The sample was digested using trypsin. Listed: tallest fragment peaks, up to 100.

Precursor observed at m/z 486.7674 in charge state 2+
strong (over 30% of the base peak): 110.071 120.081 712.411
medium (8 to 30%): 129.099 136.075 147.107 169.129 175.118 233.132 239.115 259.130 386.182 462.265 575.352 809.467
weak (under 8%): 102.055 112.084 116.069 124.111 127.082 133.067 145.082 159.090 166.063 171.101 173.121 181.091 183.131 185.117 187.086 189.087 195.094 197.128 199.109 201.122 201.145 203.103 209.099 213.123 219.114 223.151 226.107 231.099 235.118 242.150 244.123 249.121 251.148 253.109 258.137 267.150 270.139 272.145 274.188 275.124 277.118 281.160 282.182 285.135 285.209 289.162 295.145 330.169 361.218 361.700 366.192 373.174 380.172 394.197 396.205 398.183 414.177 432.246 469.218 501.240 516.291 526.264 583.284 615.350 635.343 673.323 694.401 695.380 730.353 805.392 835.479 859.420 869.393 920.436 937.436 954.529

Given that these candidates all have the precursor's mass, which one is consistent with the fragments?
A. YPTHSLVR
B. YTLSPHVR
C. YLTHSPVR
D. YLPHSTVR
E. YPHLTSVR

Candidate E, YPHLTSVR. How many b and y ions does each candidate match? 4 for A, 3 for B, 4 for C, 4 for D and 8 for E.

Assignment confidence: 0.99
Peak annotations: {"immonium H": 110.071, "immonium Y": 136.075, "y1": 175.118, "internal TS": 189.087, "a2": 233.132, "internal PH": 235.118, "y2": 274.188, "y3": 361.218, "b3-H2O": 380.172, "b3": 398.183, "y4": 462.265, "y5": 575.352, "y6-H2O": 694.401, "y6-NH3": 695.380, "y6": 712.411, "y7": 809.467}